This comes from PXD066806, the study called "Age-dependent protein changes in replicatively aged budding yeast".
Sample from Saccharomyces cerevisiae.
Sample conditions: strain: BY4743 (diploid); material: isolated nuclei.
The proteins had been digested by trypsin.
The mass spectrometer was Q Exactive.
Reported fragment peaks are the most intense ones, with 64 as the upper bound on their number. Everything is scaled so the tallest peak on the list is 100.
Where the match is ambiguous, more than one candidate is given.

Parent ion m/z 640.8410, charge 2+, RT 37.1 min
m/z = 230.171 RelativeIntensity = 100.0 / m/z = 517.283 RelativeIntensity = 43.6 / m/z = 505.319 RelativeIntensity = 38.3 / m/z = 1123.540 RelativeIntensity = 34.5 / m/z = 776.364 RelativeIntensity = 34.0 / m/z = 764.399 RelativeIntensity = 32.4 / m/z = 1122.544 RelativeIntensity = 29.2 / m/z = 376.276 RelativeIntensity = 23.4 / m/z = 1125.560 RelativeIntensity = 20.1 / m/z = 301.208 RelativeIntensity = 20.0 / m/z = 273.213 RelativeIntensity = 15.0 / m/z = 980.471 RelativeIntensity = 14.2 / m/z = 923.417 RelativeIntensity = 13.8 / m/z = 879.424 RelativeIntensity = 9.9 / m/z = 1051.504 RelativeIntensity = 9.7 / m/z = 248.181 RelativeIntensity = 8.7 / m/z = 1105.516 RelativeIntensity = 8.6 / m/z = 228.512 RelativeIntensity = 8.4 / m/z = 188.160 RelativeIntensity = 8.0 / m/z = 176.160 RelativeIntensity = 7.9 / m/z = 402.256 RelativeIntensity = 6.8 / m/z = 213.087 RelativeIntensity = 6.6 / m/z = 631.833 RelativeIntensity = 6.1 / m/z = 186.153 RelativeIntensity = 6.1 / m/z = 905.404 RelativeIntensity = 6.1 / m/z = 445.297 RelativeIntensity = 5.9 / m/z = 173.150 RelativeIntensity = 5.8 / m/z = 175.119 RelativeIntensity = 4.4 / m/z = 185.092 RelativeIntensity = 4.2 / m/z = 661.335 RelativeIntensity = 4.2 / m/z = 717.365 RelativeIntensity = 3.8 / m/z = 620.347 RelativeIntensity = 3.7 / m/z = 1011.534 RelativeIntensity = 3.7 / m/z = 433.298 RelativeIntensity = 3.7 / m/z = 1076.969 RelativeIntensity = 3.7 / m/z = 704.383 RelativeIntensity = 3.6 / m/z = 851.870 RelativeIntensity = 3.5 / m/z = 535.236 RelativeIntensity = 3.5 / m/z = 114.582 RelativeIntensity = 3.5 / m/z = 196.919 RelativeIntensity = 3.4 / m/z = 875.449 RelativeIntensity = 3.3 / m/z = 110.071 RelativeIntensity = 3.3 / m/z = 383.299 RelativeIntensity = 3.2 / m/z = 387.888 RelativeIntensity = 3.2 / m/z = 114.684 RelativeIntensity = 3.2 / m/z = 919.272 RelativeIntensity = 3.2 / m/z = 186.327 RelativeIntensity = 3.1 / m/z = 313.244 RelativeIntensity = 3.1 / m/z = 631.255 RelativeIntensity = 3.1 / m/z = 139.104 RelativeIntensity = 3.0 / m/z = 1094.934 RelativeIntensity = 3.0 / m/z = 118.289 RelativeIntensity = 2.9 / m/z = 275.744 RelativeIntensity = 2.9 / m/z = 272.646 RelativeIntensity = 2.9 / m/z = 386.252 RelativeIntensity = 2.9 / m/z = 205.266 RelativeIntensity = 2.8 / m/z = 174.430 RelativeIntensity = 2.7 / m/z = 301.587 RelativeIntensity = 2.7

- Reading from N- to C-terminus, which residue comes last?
  Lysine [K].

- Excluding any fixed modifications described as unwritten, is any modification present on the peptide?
  Yes. Present: a TMT 6/10/11-plex tag on the N-terminus and a TMT 6/10/11-plex tag on K8.

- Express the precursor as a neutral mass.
  1279.667 Da, where the mass equals 2 times (m/z − 1.00728).

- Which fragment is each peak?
  376.276 = y1, 505.319 = y2, 620.347 = y3, 764.399 = y5, 879.424 = y6, 980.471 = y7, 301.208 = b1, 402.256 = b2, 517.283 = b3, 661.335 = b5, 776.364 = b6, 905.404 = b7, 273.213 = a1, 631.833 = prec-18^2, 230.171 = cleaved tag

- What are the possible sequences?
  (+229.16)-ATDGSDEK(+229.16) [firm]